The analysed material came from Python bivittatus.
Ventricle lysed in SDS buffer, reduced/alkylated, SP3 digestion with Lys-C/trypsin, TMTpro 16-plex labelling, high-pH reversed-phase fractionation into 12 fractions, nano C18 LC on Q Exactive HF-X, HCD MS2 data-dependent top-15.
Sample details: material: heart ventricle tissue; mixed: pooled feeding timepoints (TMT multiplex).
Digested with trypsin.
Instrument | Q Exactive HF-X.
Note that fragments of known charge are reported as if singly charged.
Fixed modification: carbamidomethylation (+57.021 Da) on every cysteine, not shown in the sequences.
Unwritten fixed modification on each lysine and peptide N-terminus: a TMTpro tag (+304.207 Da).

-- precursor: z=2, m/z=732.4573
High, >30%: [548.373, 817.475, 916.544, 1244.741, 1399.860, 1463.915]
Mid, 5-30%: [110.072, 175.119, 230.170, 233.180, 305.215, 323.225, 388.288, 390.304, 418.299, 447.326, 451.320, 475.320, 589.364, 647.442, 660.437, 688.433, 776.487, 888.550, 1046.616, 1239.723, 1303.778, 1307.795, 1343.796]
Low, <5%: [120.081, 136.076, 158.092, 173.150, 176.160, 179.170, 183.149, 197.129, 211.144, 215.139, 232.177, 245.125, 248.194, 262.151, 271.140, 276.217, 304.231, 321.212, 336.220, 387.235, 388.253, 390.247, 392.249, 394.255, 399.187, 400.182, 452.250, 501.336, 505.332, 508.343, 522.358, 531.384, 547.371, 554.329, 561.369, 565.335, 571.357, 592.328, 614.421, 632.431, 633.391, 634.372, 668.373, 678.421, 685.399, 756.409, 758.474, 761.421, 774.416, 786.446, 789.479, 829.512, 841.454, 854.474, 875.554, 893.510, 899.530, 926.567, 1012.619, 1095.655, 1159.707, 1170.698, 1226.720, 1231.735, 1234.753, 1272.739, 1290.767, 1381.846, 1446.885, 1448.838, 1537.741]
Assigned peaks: 451.32 is y1 | 548.37 is y2 | 647.44 is y3 | 776.49 is y4 | 875.55 is y5 | 1046.62 is y7 | 418.30 is b1 | 475.32 is b2 | 589.36 is b3 | 688.43 is b4 | 817.48 is b5 | 916.54 is b6 | 758.47 is y4-H2O | 571.36 is b3-H2O | 390.30 is a1 | 447.33 is a2 | 561.37 is a3 | 660.44 is a4 | 789.48 is a5 | 888.55 is a6 | 1463.92 is p | 271.14 is int(GNV) | 400.18 is int(GNVE) | 305.22 is tag ion
Best candidate: IGNVEVPK
P(correct): 99%
Modified residues: only the fixed ones; Formula: C54[13C]14H116N12[15N]4O18; Precursor mass error: -0.3 ppm; Share of listed intensity explained: 51%; Backbone bonds with an ion: 7 of 7; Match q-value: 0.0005; Protein: Translation factor GUF1, mitochondrial isoform X1 (GUF1, A0A9F5J2Y5); Protein positions: 645-652; Taxon: Python bivittatus; Observed mass: 1462.900 Da